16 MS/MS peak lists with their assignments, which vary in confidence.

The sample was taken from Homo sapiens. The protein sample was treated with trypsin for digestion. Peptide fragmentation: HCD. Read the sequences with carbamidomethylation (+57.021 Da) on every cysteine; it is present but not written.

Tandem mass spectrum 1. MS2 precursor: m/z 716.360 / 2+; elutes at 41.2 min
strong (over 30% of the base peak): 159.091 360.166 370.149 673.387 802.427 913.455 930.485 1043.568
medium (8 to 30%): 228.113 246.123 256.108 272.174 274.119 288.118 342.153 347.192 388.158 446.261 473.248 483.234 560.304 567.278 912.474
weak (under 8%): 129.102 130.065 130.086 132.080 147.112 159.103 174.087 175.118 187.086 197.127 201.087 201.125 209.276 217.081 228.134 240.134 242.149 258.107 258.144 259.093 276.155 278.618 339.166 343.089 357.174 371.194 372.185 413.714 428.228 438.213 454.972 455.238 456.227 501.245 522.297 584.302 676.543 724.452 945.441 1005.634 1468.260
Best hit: GGSWIQEINVAEK picked at isotope +1
Match probability: 0.90
Ions assigned: 147.112 = y1, 276.155 = y2, 347.192 = y3, 446.261 = y4, 560.304 = y5, 673.387 = y6, 802.427 = y7, 930.485 = y8, 1043.568 = y9, 388.158 = b4, 501.245 = b5, 129.102 = y1-H2O, 130.086 = y1-NH3, 258.144 = y2-H2O, 912.474 = y8-H2O, 913.455 = y8-NH3, 370.149 = b4-H2O, 483.234 = b5-H2O, 174.087 = a3, 360.166 = a4, 473.248 = a5, 201.087 = internal AE, 228.134 = internal IN, 242.149 = internal IQ, 246.123 = internal SW-CO, 256.108 = internal SW-H2O, 258.107 = internal QE, 274.119 = internal SW, 339.166 = internal EIN-H2O, 357.174 = internal EIN, 371.194 = internal IQE, 428.228 = internal WIQ, 159.091 = W immonium

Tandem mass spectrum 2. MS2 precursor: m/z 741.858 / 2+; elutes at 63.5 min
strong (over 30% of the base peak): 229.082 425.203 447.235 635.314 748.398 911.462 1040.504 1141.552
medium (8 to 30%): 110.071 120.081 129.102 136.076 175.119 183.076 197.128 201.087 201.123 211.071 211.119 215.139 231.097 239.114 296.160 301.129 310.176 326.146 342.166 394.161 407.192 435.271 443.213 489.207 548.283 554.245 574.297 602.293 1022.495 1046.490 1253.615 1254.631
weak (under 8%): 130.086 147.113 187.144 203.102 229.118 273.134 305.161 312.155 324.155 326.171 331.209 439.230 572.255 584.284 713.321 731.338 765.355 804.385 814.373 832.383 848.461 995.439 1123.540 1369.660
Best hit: (+42.01)-ADLTEYLSTHYK
Match probability: 0.99
Ions assigned: 147.113 = y1, 310.176 = y2, 447.235 = y3, 548.283 = y4, 635.314 = y5, 748.398 = y6, 911.462 = y7, 1040.504 = y8, 1141.552 = y9, 1254.631 = y10, 1369.660 = y11, 229.082 = b2, 342.166 = b3, 443.213 = b4, 572.255 = b5, 129.102 = y1-H2O, 130.086 = y1-NH3, 1022.495 = y8-H2O, 1123.540 = y9-H2O, 211.071 = b2-H2O, 324.155 = b3-H2O, 425.203 = b4-H2O, 554.245 = b5-H2O, 201.087 = a2, 187.144 = internal LT-CO, 197.128 = internal LT-H2O, 201.123 = internal LS, 203.102 = internal TE-CO, 211.119 = internal TH-CO, 215.139 = internal LT, 229.118 = internal DL, 231.097 = internal TE, 239.114 = internal TH, 273.134 = internal HY-CO, 301.129 = internal HY, 326.146 = internal STH, 394.161 = internal TEY, 439.230 = internal LSTH, 489.207 = internal STHY, 110.071 = H immonium, 136.076 = Y immonium

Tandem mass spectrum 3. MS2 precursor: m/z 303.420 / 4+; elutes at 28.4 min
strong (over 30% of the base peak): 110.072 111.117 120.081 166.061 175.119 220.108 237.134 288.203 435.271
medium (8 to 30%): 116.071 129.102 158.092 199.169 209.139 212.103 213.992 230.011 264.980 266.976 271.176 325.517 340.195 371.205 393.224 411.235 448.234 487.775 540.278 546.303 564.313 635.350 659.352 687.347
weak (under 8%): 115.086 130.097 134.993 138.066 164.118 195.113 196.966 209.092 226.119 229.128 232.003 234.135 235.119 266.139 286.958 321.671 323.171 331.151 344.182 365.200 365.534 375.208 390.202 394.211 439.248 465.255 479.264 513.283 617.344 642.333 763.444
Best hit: VHPNKAEFIR
Match probability: 0.90
Ions assigned: 175.119 = y1, 288.203 = y2, 435.271 = y3, 564.313 = y4, 635.350 = y5, 763.444 = y6, 439.248 = y7++, 487.775 = y8++, 325.517 = y8+++, 371.205 = y9+++, 237.134 = b2, 448.234 = b4, 158.092 = y1-NH3, 271.176 = y2-NH3, 546.303 = y4-H2O, 617.344 = y5-H2O, 479.264 = y8-NH3++, 209.139 = a2, 212.103 = internal PN, 235.119 = internal HP, 340.195 = internal PNK, 390.202 = internal EFI, 411.235 = internal PNKA, 540.278 = internal PNKAE, 687.347 = internal PNKAEF, 110.072 = H immonium, 120.081 = F immonium

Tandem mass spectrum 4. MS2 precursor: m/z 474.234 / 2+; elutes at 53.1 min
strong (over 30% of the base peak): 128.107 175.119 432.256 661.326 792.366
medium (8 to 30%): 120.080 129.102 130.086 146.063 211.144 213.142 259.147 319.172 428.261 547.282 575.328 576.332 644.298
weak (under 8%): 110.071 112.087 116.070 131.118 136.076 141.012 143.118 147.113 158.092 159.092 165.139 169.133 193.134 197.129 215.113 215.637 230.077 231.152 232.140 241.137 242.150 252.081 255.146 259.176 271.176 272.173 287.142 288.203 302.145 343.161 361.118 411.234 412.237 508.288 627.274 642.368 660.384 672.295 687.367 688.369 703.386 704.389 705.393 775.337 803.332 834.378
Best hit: (+42.01)-IMNDLSGR
Match probability: 0.99
Ions assigned: 175.119 = y1, 232.140 = y2, 319.172 = y3, 432.256 = y4, 547.282 = y5, 661.326 = y6, 792.366 = y7, 287.142 = b2, 158.092 = y1-NH3, 215.113 = y2-NH3, 302.145 = y3-NH3, 644.298 = y6-NH3, 775.337 = y7-NH3, 128.107 = a1, 259.147 = a2, 230.077 = internal ND, 343.161 = internal NDL, 361.118 = internal MND, 112.087 = R-NH3 immonium

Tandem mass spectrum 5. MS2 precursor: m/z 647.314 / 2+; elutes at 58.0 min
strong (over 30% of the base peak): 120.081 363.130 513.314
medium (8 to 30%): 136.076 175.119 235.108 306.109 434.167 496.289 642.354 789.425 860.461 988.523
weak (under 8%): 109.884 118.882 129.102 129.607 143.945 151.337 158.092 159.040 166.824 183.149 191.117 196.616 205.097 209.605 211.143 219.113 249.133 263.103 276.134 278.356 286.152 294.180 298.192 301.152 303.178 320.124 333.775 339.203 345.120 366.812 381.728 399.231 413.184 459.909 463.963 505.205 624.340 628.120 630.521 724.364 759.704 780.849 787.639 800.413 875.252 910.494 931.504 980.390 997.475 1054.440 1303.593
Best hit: (+43.01)-DFGAAFEPLQR
Match probability: 0.99
Ions assigned: 175.119 = y1, 303.178 = y2, 513.314 = y4, 642.354 = y5, 789.425 = y6, 860.461 = y7, 931.504 = y8, 988.523 = y9, 159.040 = b1, 306.109 = b2, 363.130 = b3, 434.167 = b4, 505.205 = b5, 158.092 = y1-NH3, 286.152 = y2-NH3, 399.231 = y3-NH3, 496.289 = y4-NH3, 624.340 = y5-H2O, 345.120 = b3-H2O, 183.149 = internal PL-CO, 191.117 = internal AF-CO, 205.097 = internal FG, 211.143 = internal PL, 219.113 = internal AF, 276.134 = internal FGA, 339.203 = internal PLQ, 120.081 = F immonium

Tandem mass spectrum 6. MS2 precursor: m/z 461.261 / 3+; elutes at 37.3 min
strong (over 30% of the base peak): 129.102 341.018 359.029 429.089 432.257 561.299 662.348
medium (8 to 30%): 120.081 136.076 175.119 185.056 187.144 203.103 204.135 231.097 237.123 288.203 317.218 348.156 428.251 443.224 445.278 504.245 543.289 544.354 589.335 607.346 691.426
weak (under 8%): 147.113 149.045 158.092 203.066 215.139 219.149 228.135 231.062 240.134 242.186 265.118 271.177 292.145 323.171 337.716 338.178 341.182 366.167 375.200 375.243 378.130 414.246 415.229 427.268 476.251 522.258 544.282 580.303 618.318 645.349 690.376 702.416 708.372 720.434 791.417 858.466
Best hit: IKTYTITEGSLR
Match probability: 0.99
Ions assigned: 175.119 = y1, 288.203 = y2, 432.257 = y4, 561.299 = y5, 662.348 = y6, 242.186 = b2, 607.346 = b5, 720.434 = b6, 158.092 = y1-NH3, 271.177 = y2-NH3, 414.246 = y4-H2O, 415.229 = y4-NH3, 543.289 = y5-H2O, 858.466 = y8-H2O, 589.335 = b5-H2O, 702.416 = b6-H2O, 187.144 = internal TI-CO, 203.103 = internal TE-CO, 215.139 = internal TI, 231.097 = internal TE, 237.123 = internal TY-CO, 265.118 = internal TY, 348.156 = internal TYT-H2O, 366.167 = internal TYT, 136.076 = Y immonium

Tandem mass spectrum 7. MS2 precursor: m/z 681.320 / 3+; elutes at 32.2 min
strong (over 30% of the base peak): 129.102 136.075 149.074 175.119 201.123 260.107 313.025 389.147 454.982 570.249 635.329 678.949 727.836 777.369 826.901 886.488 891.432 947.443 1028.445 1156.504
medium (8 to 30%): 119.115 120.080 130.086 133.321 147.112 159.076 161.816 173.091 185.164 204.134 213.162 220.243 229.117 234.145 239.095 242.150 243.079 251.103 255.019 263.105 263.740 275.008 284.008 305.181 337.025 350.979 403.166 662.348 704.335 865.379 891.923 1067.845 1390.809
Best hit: MQEVVANLQYDDGSGMKR picked at isotope +1
Match probability: 0.90
Ions assigned: 175.119 = y1, 635.329 = y6, 865.379 = y8, 1028.445 = y9, 1156.504 = y10, 727.836 = y13++, 777.369 = y14++, 826.901 = y15++, 891.432 = y16++, 260.107 = b2, 389.147 = b3, 243.079 = b2-NH3, 570.249 = b5-NH3, 201.123 = internal EV-CO, 229.117 = internal EV, 242.150 = internal LQ, 136.075 = Y immonium

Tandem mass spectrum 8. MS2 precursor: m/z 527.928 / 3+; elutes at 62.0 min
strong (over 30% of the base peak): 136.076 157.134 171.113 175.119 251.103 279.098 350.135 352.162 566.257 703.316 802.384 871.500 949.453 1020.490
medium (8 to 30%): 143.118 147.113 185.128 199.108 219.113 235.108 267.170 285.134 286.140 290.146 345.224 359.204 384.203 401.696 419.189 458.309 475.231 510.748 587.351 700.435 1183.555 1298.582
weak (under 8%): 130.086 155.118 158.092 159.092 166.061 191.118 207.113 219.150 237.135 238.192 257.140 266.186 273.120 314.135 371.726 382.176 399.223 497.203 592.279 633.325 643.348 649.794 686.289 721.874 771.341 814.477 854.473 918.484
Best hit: (+42.01)-LKDYAFVHFEDR
Match probability: 0.99
Ions assigned: 175.119 = y1, 290.146 = y2, 419.189 = y3, 566.257 = y4, 703.316 = y5, 352.162 = y5++, 802.384 = y6, 401.696 = y6++, 949.453 = y7, 475.231 = y7++, 1020.490 = y8, 510.748 = y8++, 1183.555 = y9, 592.279 = y9++, 1298.582 = y10, 649.794 = y10++, 399.223 = b3, 633.325 = b5, 158.092 = y1-NH3, 273.120 = y2-NH3, 686.289 = y5-NH3, 266.186 = b2-H2O, 267.170 = b2-NH3, 191.118 = internal AF-CO, 207.113 = internal YA-CO, 219.113 = internal AF, 235.108 = internal YA, 237.135 = internal VH, 251.103 = internal DY-CO, 257.140 = internal HF-CO, 279.098 = internal DY, 285.134 = internal HF, 350.135 = internal DYA, 382.176 = internal YAF, 384.203 = internal FVH, 497.203 = internal DYAF, 136.076 = Y immonium

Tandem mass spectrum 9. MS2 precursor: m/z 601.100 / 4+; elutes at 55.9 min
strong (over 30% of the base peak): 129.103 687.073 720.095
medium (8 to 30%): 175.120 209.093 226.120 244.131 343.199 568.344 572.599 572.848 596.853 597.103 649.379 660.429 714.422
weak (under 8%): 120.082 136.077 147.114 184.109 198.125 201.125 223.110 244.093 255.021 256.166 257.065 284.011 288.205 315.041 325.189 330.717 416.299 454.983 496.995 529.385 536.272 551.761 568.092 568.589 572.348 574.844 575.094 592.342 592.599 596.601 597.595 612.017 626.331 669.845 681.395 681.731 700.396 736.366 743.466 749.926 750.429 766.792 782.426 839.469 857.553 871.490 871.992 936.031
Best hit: DKVLIRIMVSRSEVDMLKIR
Match probability: 0.90
Ions assigned: 175.120 = y1, 288.205 = y2, 416.299 = y3, 529.385 = y4, 660.429 = y5, 330.717 = y5++, 782.426 = y13++, 649.379 = y16+++, 687.073 = y17+++, 720.095 = y18+++, 572.348 = y19++++, 244.131 = b2, 343.199 = b3, 871.490 = b15++, 226.120 = b2-H2O, 325.189 = b3-H2O, 596.601 = parent-H2O++++, 596.853 = parent-NH3++++, 572.599 = y19++++ iso1, 572.848 = y19++++ iso2, 597.103 = parent-NH3++++ iso1, 871.992 = b15++ iso1

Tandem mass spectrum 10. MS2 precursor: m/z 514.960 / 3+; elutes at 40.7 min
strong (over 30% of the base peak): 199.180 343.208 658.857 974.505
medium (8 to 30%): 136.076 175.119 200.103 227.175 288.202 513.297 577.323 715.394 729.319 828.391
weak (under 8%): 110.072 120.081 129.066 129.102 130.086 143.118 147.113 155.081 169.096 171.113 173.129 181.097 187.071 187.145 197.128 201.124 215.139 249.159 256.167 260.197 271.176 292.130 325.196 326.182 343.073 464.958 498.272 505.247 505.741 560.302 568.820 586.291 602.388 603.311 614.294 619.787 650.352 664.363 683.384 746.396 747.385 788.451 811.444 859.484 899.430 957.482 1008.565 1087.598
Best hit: LIYQGRLLQDPAR
Match probability: 0.90
Ions assigned: 175.119 = y1, 343.208 = y3, 586.291 = y5, 513.297 = y9++, 577.323 = y10++, 658.857 = y11++, 715.394 = y12++, 227.175 = b2, 325.196 = y3-H2O, 326.182 = y3-NH3, 1008.565 = y9-NH3, 199.180 = a2, 169.096 = internal PA, 292.130 = internal YQ, 505.247 = internal YQGR, 136.076 = Y immonium

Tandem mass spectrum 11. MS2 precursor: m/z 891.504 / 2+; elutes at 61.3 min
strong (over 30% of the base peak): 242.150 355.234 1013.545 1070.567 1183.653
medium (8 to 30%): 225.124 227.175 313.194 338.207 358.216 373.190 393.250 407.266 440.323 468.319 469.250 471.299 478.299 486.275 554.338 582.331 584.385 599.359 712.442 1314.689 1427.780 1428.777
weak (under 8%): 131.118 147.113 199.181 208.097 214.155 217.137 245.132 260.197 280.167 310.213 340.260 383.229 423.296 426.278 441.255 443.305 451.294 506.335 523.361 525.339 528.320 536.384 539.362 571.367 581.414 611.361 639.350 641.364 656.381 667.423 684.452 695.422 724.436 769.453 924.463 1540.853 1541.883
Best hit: LQLLMLGPFQYAFLK
Match probability: 0.99
Ions assigned: 147.113 = y1, 260.197 = y2, 407.266 = y3, 478.299 = y4, 641.364 = y5, 1013.545 = y8, 1070.567 = y9, 1183.653 = y10, 1314.689 = y11, 1427.780 = y12, 1540.853 = y13, 242.150 = b2, 355.234 = b3, 468.319 = b4, 599.359 = b5, 712.442 = b6, 225.124 = b2-NH3, 338.207 = b3-NH3, 451.294 = b4-NH3, 582.331 = b5-NH3, 695.422 = b6-NH3, 214.155 = a2, 440.323 = a4, 571.367 = a5, 684.452 = a6, 199.181 = internal LL-CO, 217.137 = internal LM-CO, 227.175 = internal LL, 245.132 = internal LM, 358.216 = internal LLM, 373.190 = internal PFQ, 471.299 = internal LLML, 486.275 = internal QLLM, 1428.777 = y12 iso1

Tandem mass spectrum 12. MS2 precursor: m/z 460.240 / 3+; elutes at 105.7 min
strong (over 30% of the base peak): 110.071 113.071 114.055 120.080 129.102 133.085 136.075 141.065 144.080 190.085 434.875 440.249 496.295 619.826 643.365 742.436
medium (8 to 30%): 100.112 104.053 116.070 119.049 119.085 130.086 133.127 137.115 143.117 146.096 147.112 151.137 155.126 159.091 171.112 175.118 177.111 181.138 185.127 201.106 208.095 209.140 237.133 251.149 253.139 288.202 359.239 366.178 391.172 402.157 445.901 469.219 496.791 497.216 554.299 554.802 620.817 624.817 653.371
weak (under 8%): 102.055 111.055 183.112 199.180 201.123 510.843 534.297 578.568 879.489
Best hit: (+43.01)-PMDLHVFHALR
Match probability: 0.99
Ions assigned: 175.118 = y1, 288.202 = y2, 359.239 = y3, 496.295 = y4, 643.365 = y5, 742.436 = y6, 879.489 = y7, 440.249 = y7++, 496.791 = y8++, 554.299 = y9++, 619.826 = y10++, 141.065 = b1, 113.071 = a1, 185.127 = internal AL, 209.140 = internal HV-CO, 237.133 = internal HV, 251.149 = internal LH, 366.178 = internal DLH, 497.216 = internal MDLH, 104.053 = M immonium, 110.071 = H immonium, 120.080 = F immonium, 554.802 = y9++ iso1

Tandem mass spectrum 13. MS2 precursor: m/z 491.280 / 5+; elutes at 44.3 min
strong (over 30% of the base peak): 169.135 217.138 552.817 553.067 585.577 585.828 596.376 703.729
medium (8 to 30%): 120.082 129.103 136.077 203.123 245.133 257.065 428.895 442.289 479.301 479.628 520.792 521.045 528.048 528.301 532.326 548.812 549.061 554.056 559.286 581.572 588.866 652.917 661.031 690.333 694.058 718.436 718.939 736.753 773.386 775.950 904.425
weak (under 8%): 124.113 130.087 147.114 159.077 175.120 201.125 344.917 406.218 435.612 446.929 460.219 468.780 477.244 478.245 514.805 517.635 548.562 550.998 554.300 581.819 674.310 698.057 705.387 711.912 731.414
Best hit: IMVSRSEVDMLKIRSEFKRK
Match probability: 0.90
Ions assigned: 147.114 = y1, 532.326 = y8++, 596.376 = y9++, 652.917 = y10++, 435.612 = y10+++, 718.436 = y11++, 775.950 = y12++, 517.635 = y12+++, 703.729 = y17+++, 736.753 = y18+++, 245.133 = b2, 129.103 = y1-H2O, 130.087 = y1-NH3, 217.138 = a2, 460.219 = internal SRSE, 120.082 = F immonium, 718.939 = y11++ iso1

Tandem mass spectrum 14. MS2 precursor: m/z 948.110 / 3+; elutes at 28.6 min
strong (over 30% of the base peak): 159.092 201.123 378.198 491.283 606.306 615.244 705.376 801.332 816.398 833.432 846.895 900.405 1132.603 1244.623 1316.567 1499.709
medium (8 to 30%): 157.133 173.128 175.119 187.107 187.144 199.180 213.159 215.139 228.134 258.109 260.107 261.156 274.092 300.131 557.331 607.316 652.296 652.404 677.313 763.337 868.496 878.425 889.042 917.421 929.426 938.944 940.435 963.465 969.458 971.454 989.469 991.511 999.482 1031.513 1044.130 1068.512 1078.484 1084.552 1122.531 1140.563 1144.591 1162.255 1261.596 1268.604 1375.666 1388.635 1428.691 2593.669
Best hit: QGNFNAWVAGSYGNDQWLQVDLGSSK picked at isotope +1
Match probability: 0.45
Other contenders: QGNFNAWVAGSYGN(+0.98)DQWLQVDLGSSK (prob. 0.25); QGNFN(+0.98)AWVAGSYGNDQWLQVDLGSSK (prob. 0.10); QGNFNAWVAGSYGNDQ(+0.98)WLQVDLGSSK (prob. 0.05)
Ions assigned under the best match: 378.198 = y4, 491.283 = y5, 606.306 = y6, 705.376 = y7, 833.432 = y8, 1132.603 = y10, 1375.666 = y12, 300.131 = b3, 917.421 = b8, 816.398 = y8-NH3, 846.895 = y15-NH3++, 615.244 = b6-NH3, 801.332 = b7-NH3, 900.405 = b8-NH3, 971.454 = b9-NH3, 228.134 = internal QV, 159.092 = W immonium

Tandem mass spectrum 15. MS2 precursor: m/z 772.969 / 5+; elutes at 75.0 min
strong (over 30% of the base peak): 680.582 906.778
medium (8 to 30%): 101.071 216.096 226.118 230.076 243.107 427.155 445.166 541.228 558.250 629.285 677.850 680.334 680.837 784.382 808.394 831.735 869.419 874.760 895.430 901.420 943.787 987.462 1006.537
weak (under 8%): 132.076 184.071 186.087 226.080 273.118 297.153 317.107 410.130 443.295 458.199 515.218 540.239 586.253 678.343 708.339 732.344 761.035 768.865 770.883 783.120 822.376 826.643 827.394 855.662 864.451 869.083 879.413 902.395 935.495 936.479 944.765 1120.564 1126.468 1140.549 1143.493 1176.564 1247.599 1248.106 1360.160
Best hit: N(+0.98)NSQIASGQNQPQAAAGSHQLSMGQPHNAAGPSPHTLR
Match probability: 0.50
Other contenders: NN(+0.98)SQIASGQNQPQAAAGSHQLSMGQPHNAAGPSPHTLR (prob. 0.35)
Ions assigned under the best match: 864.451 = y8, 935.495 = y9, 1006.537 = y10, 1120.564 = y11, 677.850 = y13++, 879.413 = y17++, 1140.549 = y22++, 784.382 = y23+++, 831.735 = y25+++, 906.778 = y27+++, 987.462 = y29+++, 230.076 = b2, 317.107 = b3, 445.166 = b4, 558.250 = b5, 629.285 = b6, 1143.493 = b11, 827.394 = y16-NH3++, 427.155 = b4-H2O, 540.239 = b5-H2O, 541.228 = b5-NH3, 1126.468 = b11-NH3, 186.087 = internal GQ, 216.096 = internal SQ, 226.118 = internal QP, 243.107 = internal QN, 273.118 = internal SGQ, 297.153 = internal PQA, 101.071 = Q immonium

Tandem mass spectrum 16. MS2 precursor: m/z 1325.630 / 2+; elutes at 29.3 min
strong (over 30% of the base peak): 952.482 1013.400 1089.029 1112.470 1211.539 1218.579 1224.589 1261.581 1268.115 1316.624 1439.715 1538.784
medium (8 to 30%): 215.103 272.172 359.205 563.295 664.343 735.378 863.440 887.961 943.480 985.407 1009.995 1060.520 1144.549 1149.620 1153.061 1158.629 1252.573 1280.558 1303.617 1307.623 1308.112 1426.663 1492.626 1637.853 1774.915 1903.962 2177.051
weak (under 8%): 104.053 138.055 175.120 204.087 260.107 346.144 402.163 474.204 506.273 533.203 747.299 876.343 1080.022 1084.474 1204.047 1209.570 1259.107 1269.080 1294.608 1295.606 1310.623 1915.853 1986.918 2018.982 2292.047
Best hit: DVMQGTDEHVVCKVQHPN(+0.98)GNKEK
Match probability: 0.50
Other contenders: DVMQGTDEHVVCKVQ(+0.98)HPNGNKEK (prob. 0.35); DVMQGTDEHVVCKVQHPNGN(+0.98)KEK (prob. 0.15)
Ions assigned under the best match: 1439.715 = y12, 1538.784 = y13, 1637.853 = y14, 1774.915 = y15, 887.961 = y15++, 1903.962 = y16, 952.482 = y16++, 2018.982 = y17, 1009.995 = y17++, 1060.520 = y18++, 2177.051 = y19, 1089.029 = y19++, 1153.061 = y20++, 1218.579 = y21++, 1268.115 = y22++, 215.103 = b2, 346.144 = b3, 474.204 = b4, 747.299 = b7, 876.343 = b8, 1013.400 = b9, 1112.470 = b10, 1211.539 = b11, 1252.573 = b22++, 943.480 = y16-H2O++, 1080.022 = y19-H2O++, 1144.549 = y20-NH3++, 1209.570 = y21-H2O++, 1259.107 = y22-H2O++, 985.407 = a9, 1084.474 = a10, 1316.624 = parent-H2O++, 260.107 = internal MQ, 402.163 = internal QGTD, 104.053 = M immonium